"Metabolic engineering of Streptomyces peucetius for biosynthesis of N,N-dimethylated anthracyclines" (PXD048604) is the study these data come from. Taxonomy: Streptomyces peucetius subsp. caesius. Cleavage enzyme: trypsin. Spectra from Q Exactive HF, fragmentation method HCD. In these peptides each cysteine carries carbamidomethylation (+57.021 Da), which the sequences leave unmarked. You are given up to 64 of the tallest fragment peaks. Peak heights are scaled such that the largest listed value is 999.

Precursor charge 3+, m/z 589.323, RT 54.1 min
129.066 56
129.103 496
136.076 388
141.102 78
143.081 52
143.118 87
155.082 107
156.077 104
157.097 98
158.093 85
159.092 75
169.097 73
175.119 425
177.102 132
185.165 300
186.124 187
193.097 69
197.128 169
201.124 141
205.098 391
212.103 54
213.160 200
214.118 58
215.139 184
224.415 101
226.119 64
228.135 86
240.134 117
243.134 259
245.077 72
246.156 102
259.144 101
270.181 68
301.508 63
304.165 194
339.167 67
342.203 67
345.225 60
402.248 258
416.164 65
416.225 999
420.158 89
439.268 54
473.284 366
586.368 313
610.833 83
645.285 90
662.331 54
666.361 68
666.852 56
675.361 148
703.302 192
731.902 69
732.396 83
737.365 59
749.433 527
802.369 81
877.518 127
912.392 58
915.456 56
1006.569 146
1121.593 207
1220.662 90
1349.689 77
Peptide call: FGVIEVDEKYLAGVAR
How sure: very strong, 99%
Other possibilities: none in contention
Mods: none
Formula: C81H128N20O24
Theoretical neutral mass: 1764.9410 Da
Bonds covered: 14 of 15
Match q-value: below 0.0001
Protein: Lipid II isoglutaminyl synthase (glutamine-hydrolyzing) subunit MurT (murT, A0ABY6I485)
Residues: 110-125
Order not shown by the fragments: F1-G2
Fragment matches:
129.066 56 internal AG
129.103 496 internal GV-CO
136.076 388 imm Y
141.102 78 ?
143.081 52 ?
143.118 87 ?
155.082 107 ?
156.077 104 ?
157.097 98 internal GV
158.093 85 y1-NH3
159.092 75 ?
169.097 73 ?
175.119 425 y1
177.102 132 a2
185.165 300 internal VI-CO
186.124 187 ?
193.097 69 ?
197.128 169 ?
201.124 141 ?
205.098 391 b2
212.103 54 ?
213.160 200 internal VI
214.118 58 ?
215.139 184 internal IE-CO
224.415 101 ?
226.119 64 ?
228.135 86 internal AGV
240.134 117 ?
243.134 259 internal IE
245.077 72 internal DE
246.156 102 y2
259.144 101 ?
270.181 68 internal GVI
301.508 63 ?
304.165 194 b3
339.167 67 ?
342.203 67 internal VIE
345.225 60 y3
402.248 258 y4
416.164 65 ?
416.225 999 ?
420.158 89 ?
439.268 54 y8²⁺
473.284 366 y5
586.368 313 y6
610.833 83 y11²⁺
645.285 90 ?
662.331 54 ?
666.361 68 y12-H2O²⁺
666.852 56 y12-NH3²⁺
675.361 148 y12²⁺
703.302 192 ?
731.902 69 y13²⁺
732.396 83 y7-NH3
737.365 59 ?
749.433 527 y7
802.369 81 ?
877.518 127 y8
912.392 58 ?
915.456 56 ?
1006.569 146 y9
1121.593 207 y10
1220.662 90 y11
1349.689 77 y12